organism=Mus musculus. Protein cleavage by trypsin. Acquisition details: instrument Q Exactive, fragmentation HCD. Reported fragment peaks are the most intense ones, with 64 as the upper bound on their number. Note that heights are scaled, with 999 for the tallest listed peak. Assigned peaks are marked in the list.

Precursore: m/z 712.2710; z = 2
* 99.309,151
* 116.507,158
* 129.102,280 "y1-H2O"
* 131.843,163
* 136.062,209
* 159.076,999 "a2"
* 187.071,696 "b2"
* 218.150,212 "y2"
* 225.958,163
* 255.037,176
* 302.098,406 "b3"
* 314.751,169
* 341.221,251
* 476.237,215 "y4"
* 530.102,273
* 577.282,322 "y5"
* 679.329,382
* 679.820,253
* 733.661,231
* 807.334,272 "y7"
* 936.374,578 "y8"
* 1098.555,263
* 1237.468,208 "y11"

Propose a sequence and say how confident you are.
DADGEEDDTEEAK (confidence 99%)

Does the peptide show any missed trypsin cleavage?
None present.